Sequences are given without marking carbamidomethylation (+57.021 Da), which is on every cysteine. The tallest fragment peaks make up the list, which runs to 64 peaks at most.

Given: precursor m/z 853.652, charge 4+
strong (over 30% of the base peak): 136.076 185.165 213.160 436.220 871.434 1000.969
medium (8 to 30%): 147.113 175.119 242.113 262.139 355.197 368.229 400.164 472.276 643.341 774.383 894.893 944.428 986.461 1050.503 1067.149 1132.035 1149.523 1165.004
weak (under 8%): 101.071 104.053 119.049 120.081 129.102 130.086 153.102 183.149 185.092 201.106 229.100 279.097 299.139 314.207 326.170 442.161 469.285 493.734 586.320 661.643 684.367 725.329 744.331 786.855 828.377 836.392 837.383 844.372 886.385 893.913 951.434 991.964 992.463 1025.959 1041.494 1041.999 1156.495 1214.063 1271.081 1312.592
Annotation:
ion	m/z
y1	147.113
y2	262.139
y4	472.276
y5	586.320
y6	643.341
y7	774.383
y8	871.434
y8^2	436.220
y9	986.461
y9^2	493.734
y10	1149.523
y11	1312.592
y21^2	1214.063
y28^3	1067.149
b2	213.160
b3	314.207
b16^2	893.913
b18^2	1000.969
b19^2	1050.503
b20^2	1132.035
b22^2	1271.081
y1-H2O	129.102
y1-NH3	130.086
b18-H2O^2	991.964
b18-NH3^2	992.463
b19-H2O^2	1041.494
b19-NH3^2	1041.999
a2	185.165
internal PM-CO	201.106
internal PM	229.100
internal YD	279.097
internal PLD	326.170
internal PMGN	400.164
internal YYD	442.161
imm. M	104.053
imm. F	120.081
imm. Y	136.076
Peptide candidates:
- VITNFN[Deamidated]SAHDTDRNLSVDVYYDPMGNPLDK: 0.45
- VITN[Deamidated]FNSAHDTDRNLSVDVYYDPMGNPLDK: 0.40
- VITNFNSAHDTDRN[Deamidated]LSVDVYYDPMGNPLDK: 0.10
Protein: Protein-glutamine gamma-glutamyltransferase E (TGM3, Q08188) | Organism: Homo sapiens

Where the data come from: Origin (species): Homo sapiens. Protease used: trypsin. The method of fragmentation was HCD.